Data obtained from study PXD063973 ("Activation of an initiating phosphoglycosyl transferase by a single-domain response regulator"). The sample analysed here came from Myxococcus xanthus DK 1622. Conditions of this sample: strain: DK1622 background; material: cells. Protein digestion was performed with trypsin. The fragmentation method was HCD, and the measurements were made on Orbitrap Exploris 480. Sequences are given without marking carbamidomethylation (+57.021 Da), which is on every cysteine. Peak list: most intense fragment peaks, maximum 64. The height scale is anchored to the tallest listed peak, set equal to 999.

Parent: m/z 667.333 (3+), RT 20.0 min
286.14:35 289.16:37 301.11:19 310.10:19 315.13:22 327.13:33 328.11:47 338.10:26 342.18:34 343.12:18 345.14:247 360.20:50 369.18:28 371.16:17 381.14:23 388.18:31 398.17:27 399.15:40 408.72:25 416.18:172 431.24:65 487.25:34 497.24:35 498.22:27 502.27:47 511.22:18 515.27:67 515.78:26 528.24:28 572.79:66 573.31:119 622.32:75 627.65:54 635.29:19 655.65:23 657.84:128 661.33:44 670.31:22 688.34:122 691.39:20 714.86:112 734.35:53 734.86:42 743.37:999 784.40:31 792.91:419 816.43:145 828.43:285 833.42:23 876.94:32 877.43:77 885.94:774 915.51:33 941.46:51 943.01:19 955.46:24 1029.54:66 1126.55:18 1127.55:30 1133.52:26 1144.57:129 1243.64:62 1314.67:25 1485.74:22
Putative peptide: TQDAVGNAVDNVKDAAAAGGR
How sure: high
Calculated mass: 1998.9719 Da
Matched intensity: 89%
Bonds covered: 17 of 20
Source protein: DUF676 domain-containing protein (MXAN_2037, Q1DAQ6)
Organism: Myxococcus xanthus
Neutral mass: 1998.977 Da
Stretches of unproven order: T1-Q2, G19-R21
Peak assignments:
286.14  DAV internal
289.16  y3
315.13  QDA internal
327.13  b3-H2O
328.11  b3-NH3
342.18  AVGN internal
345.14  b3
360.20  y4
388.18  a4
398.17  b4-H2O
399.15  b4-NH3
408.72  y9^2
416.18  b4
431.24  y5
497.24  b5-H2O
498.22  b5-NH3
502.27  y6
572.79  y12^2
573.31  y7
622.32  y13^2
657.84  y14^2
661.33  precursor-H2O^3
688.34  y8
714.86  y15^2
734.86  y16-NH3^2
743.37  y16^2
784.40  y17-NH3^2
792.91  y17^2
816.43  y9
828.43  y18^2
876.94  y19-H2O^2
877.43  y19-NH3^2
885.94  y19^2
915.51  y10
941.46  y20-NH3^2
1029.54  y11
1126.55  y12-H2O
1127.55  y12-NH3
1144.57  y12
1243.64  y13
1314.67  y14
1485.74  y16